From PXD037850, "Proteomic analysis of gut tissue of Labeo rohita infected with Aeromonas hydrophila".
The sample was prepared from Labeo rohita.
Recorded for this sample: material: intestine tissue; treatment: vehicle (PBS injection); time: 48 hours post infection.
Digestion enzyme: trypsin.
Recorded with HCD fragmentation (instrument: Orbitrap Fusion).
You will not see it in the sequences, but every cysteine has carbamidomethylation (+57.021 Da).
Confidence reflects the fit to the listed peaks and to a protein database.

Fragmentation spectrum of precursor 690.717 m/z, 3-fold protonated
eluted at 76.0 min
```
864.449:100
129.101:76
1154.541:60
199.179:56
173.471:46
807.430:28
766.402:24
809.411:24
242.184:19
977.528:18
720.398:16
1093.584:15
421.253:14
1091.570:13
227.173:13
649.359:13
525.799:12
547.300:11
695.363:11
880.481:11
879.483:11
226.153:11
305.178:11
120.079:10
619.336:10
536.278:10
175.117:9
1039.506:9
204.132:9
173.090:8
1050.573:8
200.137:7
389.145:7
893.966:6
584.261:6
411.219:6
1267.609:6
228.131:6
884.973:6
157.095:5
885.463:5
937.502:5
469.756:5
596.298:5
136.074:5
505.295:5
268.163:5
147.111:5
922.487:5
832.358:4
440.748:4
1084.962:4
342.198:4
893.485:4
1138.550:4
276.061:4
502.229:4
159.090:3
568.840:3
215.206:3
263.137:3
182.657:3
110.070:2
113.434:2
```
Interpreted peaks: 175.117 -> y(1) +R, 421.253 -> y(3) +FV, 536.278 -> y(4) +D, 649.359 -> y(5) +L, 720.398 -> y(6) +A, 807.430 -> y(7) +S, 864.449 -> y(8) +G, 977.528 -> y(9) +I, 1091.570 -> y(10) +N, 893.485 -> y(17)²⁺, 157.095 -> b(1) +[Carbamyl]-I, 880.481 -> b(8), 440.748 -> b(8)²⁺, 1093.584 -> b(10) +VN, 547.300 -> b(10)²⁺, 884.973 -> y(17)-NH3²⁺, 268.163 -> b(2)-NH3, 129.101 -> a(1), 200.137 -> internal NI-CO, 226.153 -> internal KP, 228.131 -> internal NI, 584.261 -> internal PSADVN, 596.298 -> internal PKPSAD, 120.079 -> immonium F
What it could be:
  [Carbamyl]-IKPKPSADVNIGSALDFVR: 0.75
  other: 0.25
Measured neutral mass: 2069.129 Da